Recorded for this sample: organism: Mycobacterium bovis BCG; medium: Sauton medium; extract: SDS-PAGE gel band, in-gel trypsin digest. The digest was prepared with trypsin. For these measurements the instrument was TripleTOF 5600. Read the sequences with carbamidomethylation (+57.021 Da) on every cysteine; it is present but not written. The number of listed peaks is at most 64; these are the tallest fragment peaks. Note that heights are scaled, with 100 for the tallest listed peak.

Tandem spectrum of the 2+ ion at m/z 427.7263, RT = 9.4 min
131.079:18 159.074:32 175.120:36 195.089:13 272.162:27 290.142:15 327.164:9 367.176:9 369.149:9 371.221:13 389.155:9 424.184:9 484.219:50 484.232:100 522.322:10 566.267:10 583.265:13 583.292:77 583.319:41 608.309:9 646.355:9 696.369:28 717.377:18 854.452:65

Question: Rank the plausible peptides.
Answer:
1. SAIVGHDR: 99%

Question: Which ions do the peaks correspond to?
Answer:
y1 175.120
y2 290.142
y4 484.232
y5 583.292
y6 696.369
b2 159.074
b3 272.162
b4 371.221
y5-NH3 566.267
a2 131.079
prec 854.452
internal-GH 195.089

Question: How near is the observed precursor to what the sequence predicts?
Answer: Against the calculated m/z of 427.7276, the error is -3.0 ppm.